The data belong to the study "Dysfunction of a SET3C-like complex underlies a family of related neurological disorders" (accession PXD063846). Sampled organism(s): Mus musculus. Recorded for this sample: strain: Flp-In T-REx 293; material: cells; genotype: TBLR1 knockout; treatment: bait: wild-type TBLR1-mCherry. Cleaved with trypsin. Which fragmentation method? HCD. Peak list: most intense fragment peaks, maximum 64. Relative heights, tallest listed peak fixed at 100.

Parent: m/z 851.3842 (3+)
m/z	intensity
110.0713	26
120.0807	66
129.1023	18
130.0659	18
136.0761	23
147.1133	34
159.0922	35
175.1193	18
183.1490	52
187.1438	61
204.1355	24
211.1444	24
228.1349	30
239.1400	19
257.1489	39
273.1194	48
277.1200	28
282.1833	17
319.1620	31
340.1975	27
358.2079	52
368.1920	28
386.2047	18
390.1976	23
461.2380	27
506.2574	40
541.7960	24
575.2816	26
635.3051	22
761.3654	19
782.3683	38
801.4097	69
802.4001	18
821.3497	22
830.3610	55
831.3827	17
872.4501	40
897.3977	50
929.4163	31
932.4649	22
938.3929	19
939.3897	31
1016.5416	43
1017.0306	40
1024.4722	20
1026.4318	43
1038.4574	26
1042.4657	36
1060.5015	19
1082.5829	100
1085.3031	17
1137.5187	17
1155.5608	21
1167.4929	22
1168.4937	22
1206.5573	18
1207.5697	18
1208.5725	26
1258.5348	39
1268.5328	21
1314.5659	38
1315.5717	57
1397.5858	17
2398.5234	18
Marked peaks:
* 147.1133 = y1
* 204.1355 = y2
* 506.2574 = y6
* 635.3051 = y7
* 782.3683 = y8
* 897.3977 = y9
* 1026.4318 = y10
* 1268.5328 = y13
* 1397.5858 = y14
* 929.4163 = b7
* 1042.4657 = b8
* 1155.5608 = b9
* 129.1023 = y1-H2O
* 1024.4722 = b8-H2O
* 257.1489 = a2
* 273.1194 = int. SGAG
* 110.0713 = immonium H
* 120.0807 = immonium F
* 136.0761 = immonium Y
Rank 1: [Acetyl]-EIETYHNLLEGGQEDFESSGAGK (weak)
Measured neutral mass: 2551.131 Da